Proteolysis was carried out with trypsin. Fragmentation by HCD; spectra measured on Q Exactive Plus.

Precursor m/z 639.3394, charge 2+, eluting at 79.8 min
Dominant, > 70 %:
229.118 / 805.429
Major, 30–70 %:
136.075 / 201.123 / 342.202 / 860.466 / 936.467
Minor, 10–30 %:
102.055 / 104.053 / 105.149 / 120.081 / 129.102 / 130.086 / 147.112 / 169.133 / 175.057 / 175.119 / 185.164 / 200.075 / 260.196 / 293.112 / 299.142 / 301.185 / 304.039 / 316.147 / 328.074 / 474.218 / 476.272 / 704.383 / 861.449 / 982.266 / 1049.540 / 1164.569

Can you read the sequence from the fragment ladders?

Precursor neutral mass is 1276.664 Da (m/z 639.3394, charge state 2+).

Reading from the C-terminal end, the y series starts at water plus a proton (19.018):
y1 147.112: +128.094 = K
y2 260.196: +113.084 = L/I
y4 476.272: +216.076 = possibly D + T, or E + S
y6 704.383: +228.111 = possibly D + L/I, or E + V, or M + P
y7 805.429: +101.046 = T
y8 936.467: +131.038 = M
y9 1049.540: +113.073 = L/I
y10 1164.569: +115.029 = D
MH+ minus the last y ion: 113.10 = L/I

b series, read from the N-terminus, starting from a proton (1.007):
b2 229.118: +228.111 = possibly D + L/I, or E + V, or M + P
b3 342.202: +113.084 = L/I

These steps get as far as LDLMT(228.111 Da)(216.076 Da)LK, leaving the gaps open. Read L as L or I.

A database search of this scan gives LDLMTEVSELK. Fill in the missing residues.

EV weighs 228.111, for the gap of 228.111.
SE weighs 216.075, for the gap of 216.076.
Calculated mass 1276.658 Da; observed 1276.664 Da.

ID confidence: near certain
Peaks accounted for: 147.112 (y1), 260.196 (y2), 476.272 (y4), 704.383 (y6), 805.429 (y7), 936.467 (y8), 1049.540 (y9), 1164.569 (y10), 229.118 (b2), 342.202 (b3), 129.102 (y1-H2O), 130.086 (y1-NH3), 201.123 (a2), 316.147 (int. EVS), 102.055 (imm. E), 104.053 (imm. M)